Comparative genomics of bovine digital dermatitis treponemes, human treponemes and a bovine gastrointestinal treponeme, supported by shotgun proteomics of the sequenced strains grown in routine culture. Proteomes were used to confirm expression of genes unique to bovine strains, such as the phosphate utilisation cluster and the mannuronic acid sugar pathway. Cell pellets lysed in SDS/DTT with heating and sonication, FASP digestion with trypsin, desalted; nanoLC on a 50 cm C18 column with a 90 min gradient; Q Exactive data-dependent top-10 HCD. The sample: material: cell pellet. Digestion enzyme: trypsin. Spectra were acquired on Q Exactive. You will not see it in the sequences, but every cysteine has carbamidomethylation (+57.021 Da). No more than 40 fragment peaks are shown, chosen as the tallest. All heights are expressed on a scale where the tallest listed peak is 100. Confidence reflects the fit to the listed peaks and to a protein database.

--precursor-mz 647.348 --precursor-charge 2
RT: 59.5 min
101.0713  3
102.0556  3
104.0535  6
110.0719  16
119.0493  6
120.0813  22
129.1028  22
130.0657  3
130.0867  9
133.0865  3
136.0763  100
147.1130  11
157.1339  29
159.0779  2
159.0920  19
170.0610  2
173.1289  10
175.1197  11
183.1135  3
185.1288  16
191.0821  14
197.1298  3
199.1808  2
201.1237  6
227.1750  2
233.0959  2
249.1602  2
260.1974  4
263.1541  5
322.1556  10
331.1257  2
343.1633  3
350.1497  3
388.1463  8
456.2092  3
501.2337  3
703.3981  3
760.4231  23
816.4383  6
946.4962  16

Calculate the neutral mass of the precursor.
1292.681 Da, obtained as 2 × (m/z − 1.00728).

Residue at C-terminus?
K, that is, lysine.

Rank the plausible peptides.
ALYWGTNDLLK
Est. probability: 0.99

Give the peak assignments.
- y1, 147.1130
- y2, 260.1974
- y6, 703.3981
- y7, 760.4231
- y8, 946.4962
- b2, 185.1288
- y1-H2O, 129.1028
- y1-NH3, 130.0867
- a2, 157.1339
- int(GT), 159.0779
- int(LL-CO), 199.1808
- int(LL), 227.1750
- int(YW-CO), 322.1556
- int(TND), 331.1257
- int(NDL), 343.1633
- int(YW), 350.1497
- int(GTND), 388.1463
- Imm-Y, 136.0763
- Imm-W, 159.0920

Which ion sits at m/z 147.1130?
At m/z 147.1130: y1, corresponding to the last residue (K), charge 1+.

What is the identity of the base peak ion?
The peak at m/z 136.0763 is assigned to Imm-Y, which represents the immonium ion of tyrosine.

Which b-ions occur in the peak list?
b2.

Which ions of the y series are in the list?
y1, y2, y6, y7 and y8.